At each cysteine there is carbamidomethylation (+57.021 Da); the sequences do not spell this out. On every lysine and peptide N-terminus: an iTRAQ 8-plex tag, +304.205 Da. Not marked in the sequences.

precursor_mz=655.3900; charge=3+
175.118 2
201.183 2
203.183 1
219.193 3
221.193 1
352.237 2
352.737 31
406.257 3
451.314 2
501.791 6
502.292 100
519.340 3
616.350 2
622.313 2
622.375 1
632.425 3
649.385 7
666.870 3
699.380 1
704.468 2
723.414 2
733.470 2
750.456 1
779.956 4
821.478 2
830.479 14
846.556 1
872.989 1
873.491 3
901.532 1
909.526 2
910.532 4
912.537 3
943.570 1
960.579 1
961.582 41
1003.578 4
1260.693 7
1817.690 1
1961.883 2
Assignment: TLLTLDPSDPKR - confident
Mods: only the fixed ones; Theoretical neutral mass: 1963.1563 Da; Precursor mass error: -4.2 ppm; Precursor neutral mass: 1963.148 Da; Order taken from the database: P7-D9, P10-K11
Assignments:
175.12	y1
352.74	y3^2
406.26	b1
502.29	y6^2
519.34	b2
616.35	y8^2
632.43	b3
649.39	p-H2O^3
666.87	y9^2
704.47	y3
723.41	y10^2
733.47	b4
779.96	y11^2
846.56	b5
943.57	b6-H2O
961.58	b6
1003.58	y6
1260.69	b9

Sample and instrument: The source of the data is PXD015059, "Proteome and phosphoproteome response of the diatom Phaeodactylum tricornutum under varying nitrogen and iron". Organism of origin: Phaeodactylum tricornutum. Conditions of this sample: material: cells; fraction: fraction 4. Mass spectrometer used: LTQ Orbitrap Velos.